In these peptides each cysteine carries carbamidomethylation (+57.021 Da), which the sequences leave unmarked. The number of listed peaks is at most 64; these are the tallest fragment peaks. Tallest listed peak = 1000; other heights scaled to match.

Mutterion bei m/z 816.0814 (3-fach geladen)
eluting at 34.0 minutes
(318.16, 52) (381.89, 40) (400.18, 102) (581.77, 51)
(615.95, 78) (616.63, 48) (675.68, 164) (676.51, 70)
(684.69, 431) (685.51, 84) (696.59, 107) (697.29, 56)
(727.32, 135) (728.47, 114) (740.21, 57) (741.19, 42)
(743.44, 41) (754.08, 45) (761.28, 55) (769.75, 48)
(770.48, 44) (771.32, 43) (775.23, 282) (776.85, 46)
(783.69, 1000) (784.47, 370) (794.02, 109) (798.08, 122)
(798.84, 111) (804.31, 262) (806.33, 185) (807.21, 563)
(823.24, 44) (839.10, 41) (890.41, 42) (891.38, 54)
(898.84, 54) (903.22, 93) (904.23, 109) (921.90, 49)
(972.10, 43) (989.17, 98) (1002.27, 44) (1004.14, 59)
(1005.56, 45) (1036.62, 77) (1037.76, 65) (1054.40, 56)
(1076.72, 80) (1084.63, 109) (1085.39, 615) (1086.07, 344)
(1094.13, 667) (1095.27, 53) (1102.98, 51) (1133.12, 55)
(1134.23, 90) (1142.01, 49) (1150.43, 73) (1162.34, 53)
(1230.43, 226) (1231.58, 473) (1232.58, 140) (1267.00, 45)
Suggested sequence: QLLDRVDVDTECEQLKEDLK
Confidence: 99%
Alternatives: none found
Precursor error: +6.8 ppm; Share of listed intensity explained: 23%; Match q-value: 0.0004; Species: Trichococcus patagoniensis
Ion assignments:
(318.16, 52)[unassigned] (381.89, 40)[unassigned] (400.18, 102)[unassigned] (581.77, 51)[y9++]
(615.95, 78)[unassigned] (616.63, 48)[unassigned] (675.68, 164)[unassigned] (676.51, 70)[unassigned]
(684.69, 431)[unassigned] (685.51, 84)[unassigned] (696.59, 107)[y11++] (697.29, 56)[unassigned]
(727.32, 135)[y6-H2O] (728.47, 114)[unassigned] (740.21, 57)[unassigned] (741.19, 42)[unassigned]
(743.44, 41)[unassigned] (754.08, 45)[unassigned] (761.28, 55)[unassigned] (769.75, 48)[unassigned]
(770.48, 44)[unassigned] (771.32, 43)[unassigned] (775.23, 282)[unassigned] (776.85, 46)[unassigned]
(783.69, 1000)[unassigned] (784.47, 370)[unassigned] (794.02, 109)[unassigned] (798.08, 122)[unassigned]
(798.84, 111)[unassigned] (804.31, 262)[y13++] (806.33, 185)[unassigned] (807.21, 563)[unassigned]
(823.24, 44)[unassigned] (839.10, 41)[unassigned] (890.41, 42)[unassigned] (891.38, 54)[unassigned]
(898.84, 54)[unassigned] (903.22, 93)[unassigned] (904.23, 109)[unassigned] (921.90, 49)[unassigned]
(972.10, 43)[b16++] (989.17, 98)[y16++] (1002.27, 44)[unassigned] (1004.14, 59)[unassigned]
(1005.56, 45)[unassigned] (1036.62, 77)[unassigned] (1037.76, 65)[unassigned] (1054.40, 56)[b9]
(1076.72, 80)[unassigned] (1084.63, 109)[unassigned] (1085.39, 615)[b18-H2O++ or b18-NH3++] (1086.07, 344)[unassigned]
(1094.13, 667)[b18++] (1095.27, 53)[unassigned] (1102.98, 51)[y18++] (1133.12, 55)[unassigned]
(1134.23, 90)[unassigned] (1142.01, 49)[unassigned] (1150.43, 73)[unassigned] (1162.34, 53)[unassigned]
(1230.43, 226)[unassigned] (1231.58, 473)[unassigned] (1232.58, 140)[unassigned] (1267.00, 45)[unassigned]

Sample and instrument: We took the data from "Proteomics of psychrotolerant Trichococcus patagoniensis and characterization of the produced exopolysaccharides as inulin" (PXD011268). Source organism: Trichococcus patagoniensis. Conditions of this sample: strain: DSM 18806T; material: cells; treatment: growth at 0 °C; extract: French press lysate, in-gel tryptic digest; fraction: gel slice b. The proteins had been digested by trypsin. Precursors were fragmented using CID; instrument: LTQ Orbitrap. MS2 resolution: low (0.5 m/z tolerance).